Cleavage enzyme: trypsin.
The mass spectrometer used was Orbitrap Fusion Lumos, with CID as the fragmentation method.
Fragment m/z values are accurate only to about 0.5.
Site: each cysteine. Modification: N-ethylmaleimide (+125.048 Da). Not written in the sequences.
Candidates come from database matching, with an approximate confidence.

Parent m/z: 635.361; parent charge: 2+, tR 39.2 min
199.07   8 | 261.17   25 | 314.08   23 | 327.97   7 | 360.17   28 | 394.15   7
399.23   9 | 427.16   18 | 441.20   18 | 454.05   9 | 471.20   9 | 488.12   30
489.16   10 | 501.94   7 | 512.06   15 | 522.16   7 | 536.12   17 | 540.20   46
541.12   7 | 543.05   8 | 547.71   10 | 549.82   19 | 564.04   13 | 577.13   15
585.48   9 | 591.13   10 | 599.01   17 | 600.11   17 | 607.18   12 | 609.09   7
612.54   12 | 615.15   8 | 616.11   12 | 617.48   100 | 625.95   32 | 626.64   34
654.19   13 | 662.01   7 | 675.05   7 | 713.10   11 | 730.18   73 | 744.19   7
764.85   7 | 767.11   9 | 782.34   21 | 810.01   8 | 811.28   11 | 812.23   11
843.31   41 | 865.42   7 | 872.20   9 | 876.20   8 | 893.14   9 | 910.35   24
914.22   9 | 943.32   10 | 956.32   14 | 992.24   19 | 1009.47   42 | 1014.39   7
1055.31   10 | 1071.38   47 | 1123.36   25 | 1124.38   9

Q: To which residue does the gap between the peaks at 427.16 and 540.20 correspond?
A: Difference 113.04, in line with leucine or isoleucine (L/I) (residue mass 113.08).

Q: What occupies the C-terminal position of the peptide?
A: Lysine, i.e. K.

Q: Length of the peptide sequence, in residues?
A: 11 amino acid residues.

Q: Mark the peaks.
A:
b2: 199.07
b3: 314.08
y3: 360.17
b4: 427.16
y4-NH3: 471.20
y4: 488.12
y4 M+1: 489.16
b5-H2O: 522.16
y9++: 536.12
b5: 540.20
b5 M+1: 541.12
y5: 616.11
prec-H2O++: 626.64
b6: 654.19
y6: 730.18
b7: 782.34
y7: 843.31
b8: 910.35
y8: 956.32
b9: 1009.47
y9: 1071.38
b10: 1123.36
b10 M+1: 1124.38

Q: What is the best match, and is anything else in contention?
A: VVDLLNQQVNK (confidence 0.99)

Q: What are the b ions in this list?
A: b2, b3, b4, b5, b6, b7, b8, b9 and b10.

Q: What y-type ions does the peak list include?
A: y3, y4, y5, y6, y7, y8 and y9.